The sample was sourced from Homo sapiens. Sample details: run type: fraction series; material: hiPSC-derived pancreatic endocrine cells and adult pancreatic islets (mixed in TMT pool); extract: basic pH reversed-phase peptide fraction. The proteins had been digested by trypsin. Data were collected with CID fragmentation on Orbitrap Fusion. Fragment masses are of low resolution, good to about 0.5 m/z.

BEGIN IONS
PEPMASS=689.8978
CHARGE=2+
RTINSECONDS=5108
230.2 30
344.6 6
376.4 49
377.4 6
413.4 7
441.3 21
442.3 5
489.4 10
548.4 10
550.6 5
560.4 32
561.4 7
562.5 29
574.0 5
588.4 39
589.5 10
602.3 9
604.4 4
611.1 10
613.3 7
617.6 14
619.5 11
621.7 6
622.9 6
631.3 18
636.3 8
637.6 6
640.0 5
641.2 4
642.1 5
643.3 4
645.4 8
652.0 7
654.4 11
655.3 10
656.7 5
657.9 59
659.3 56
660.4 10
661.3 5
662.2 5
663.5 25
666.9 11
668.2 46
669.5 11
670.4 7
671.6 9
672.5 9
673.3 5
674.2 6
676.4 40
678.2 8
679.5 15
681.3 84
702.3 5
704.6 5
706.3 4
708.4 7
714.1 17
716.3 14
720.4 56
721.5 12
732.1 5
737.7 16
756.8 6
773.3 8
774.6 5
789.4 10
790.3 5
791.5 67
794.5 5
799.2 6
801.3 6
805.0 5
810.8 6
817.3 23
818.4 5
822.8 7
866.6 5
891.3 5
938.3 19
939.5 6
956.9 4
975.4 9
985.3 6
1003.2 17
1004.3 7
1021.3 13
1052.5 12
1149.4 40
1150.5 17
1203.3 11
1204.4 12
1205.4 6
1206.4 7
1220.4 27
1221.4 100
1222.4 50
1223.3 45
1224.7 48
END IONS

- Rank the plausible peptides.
  * [+229.1629]-PNFAGTWK[+229.1629]: 99%

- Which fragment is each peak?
  681.3: precursor-H2O^2 | 791.5: y5 | 659.3: b4 | 720.4: y4 | 376.4: y1 | 588.4: b3 | 560.4: a3 | 562.5: y2 | 663.5: y3 | 817.3: b6 | 441.3: b2 | 716.3: b5 | 1052.5: y7 | 721.5: y4 M+1 | 660.4: b4 M+1 | 589.5: b3 M+1 | 645.4: y3-H2O | 413.4: a2 | 377.4: y1 M+1 | 442.3: b2 M+1 | 818.4: b6 M+1

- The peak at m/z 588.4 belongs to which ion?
  At m/z 588.4 the ion is b3, which denotes the first 3 residues (PNF), charge 1+.

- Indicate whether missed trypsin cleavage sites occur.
  Missed cleavages: none.

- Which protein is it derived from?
  Cellular retinoic acid-binding protein 1 (CRABP1, P29762), residues 2 to 9.

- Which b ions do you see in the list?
  b2, b3, b4, b5 and b6.